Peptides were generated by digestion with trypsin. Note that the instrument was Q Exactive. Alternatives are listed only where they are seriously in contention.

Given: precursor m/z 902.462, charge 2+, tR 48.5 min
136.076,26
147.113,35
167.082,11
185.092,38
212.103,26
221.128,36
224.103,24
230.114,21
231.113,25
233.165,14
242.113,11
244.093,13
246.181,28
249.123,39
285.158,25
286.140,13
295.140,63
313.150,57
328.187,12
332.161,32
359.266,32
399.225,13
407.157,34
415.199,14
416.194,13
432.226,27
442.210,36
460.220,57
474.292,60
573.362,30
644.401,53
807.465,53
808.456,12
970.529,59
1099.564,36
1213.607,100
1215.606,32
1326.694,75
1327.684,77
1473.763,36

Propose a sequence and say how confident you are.
AGTTFLNEYYAVDLVK - confident, 99%

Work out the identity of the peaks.
| m/z | ion |
|---|---|
| 1213.607 | y10 |
| 1326.694 | y11 |
| 474.292 | y4 |
| 970.529 | y8 |
| 313.150 | b4-18 |
| 460.220 | b5-18 |
| 644.401 | y6 |
| 807.465 | y7 |
| 249.123 | internal-TF |
| 1099.564 | y9 |
| 1473.763 | y12 |
| 221.128 | internal-TF-28 |
| 147.113 | y1 |
| 407.157 | internal-NEY |
| 359.266 | y3 |
| 573.362 | y5 |
| 246.181 | y2 |
| 212.103 | b3-18 |
| 136.076 | imm(Y) |
| 231.113 | internal-TF-18 |
| 230.114 | b3 |
| 286.140 | internal-AVD |
| 399.225 | internal-AVDL |
| 244.093 | internal-NE |
| 328.187 | internal-VDL |

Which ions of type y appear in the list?
y1, y2, y3, y4, y5, y6, y7, y8, y9, y10, y11 and y12.

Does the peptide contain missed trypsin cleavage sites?
None.

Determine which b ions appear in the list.
b3.

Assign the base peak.
The signal at m/z 1213.607 is annotated y10: the last 10 residues (NEYYAVDLVK), charge 1+.